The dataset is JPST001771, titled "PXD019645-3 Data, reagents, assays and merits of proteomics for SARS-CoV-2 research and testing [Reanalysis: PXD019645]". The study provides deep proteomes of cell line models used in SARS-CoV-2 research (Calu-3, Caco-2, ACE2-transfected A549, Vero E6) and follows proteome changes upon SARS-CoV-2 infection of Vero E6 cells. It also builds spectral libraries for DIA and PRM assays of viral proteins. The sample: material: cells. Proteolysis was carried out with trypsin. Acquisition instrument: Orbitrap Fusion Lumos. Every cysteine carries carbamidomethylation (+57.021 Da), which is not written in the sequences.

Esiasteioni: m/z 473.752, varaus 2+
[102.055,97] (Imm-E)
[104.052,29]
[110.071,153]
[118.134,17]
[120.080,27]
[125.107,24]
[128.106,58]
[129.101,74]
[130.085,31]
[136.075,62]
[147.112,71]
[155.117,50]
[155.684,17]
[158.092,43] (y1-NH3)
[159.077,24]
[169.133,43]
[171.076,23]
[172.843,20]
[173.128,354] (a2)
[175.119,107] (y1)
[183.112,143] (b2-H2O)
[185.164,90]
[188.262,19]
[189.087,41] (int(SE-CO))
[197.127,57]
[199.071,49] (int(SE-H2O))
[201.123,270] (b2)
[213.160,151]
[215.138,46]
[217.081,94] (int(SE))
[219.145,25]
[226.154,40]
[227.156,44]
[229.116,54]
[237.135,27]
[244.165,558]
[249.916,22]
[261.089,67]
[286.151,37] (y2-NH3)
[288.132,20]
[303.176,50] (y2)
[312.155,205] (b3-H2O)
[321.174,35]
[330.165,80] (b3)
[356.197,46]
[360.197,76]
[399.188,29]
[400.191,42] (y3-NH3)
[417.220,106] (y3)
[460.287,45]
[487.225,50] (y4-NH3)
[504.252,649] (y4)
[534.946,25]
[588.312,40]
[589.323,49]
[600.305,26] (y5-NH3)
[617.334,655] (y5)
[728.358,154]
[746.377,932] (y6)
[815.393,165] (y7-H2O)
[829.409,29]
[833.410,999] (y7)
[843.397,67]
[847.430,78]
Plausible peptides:
1. LSELSNQR | near certain
PTMs: none
Chemical formula: C38H67N13O15
Intensity explained: 66%
Backbone bonds with an ion: 7 of 7
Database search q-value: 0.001
Precursor neutral mass: 945.489 Da
Stretches of unproven order: none